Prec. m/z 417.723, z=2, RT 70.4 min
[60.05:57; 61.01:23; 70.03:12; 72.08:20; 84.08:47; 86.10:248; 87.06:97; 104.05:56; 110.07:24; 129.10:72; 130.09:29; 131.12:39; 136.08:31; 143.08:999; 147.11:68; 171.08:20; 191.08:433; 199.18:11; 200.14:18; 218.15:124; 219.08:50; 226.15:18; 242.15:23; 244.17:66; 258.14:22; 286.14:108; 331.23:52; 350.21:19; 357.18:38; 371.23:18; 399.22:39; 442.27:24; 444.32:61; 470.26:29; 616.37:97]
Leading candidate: SMGDLLAK (almost certain, 99%)
Chemical formula: C35H63N9O12S
Monoisotopic mass: 833.4317 Da
Explained intensity: 50%
Bonds covered: 5 of 7
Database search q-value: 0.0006
Residues whose order the peaks leave open: S1-M2, G3-D4
Ion assignments:
* 60.05 = a(1)
* 84.08 = K-NH3 immonium
* 86.10 = L/I immonium
* 104.05 = M immonium
* 129.10 = y(1)-H2O
* 130.09 = y(1)-NH3
* 147.11 = y(1)
* 191.08 = a(2)
* 200.14 = y(2)-H2O
* 218.15 = y(2)
* 219.08 = b(2)
* 286.14 = int. GDL
* 331.23 = y(3)
* 399.22 = int. GDLL
* 444.32 = y(4)
* 616.37 = y(6)

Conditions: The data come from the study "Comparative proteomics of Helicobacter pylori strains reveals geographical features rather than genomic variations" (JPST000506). Sample details: organism: Helicobacter pylori. Enzymatic digestion was performed using trypsin.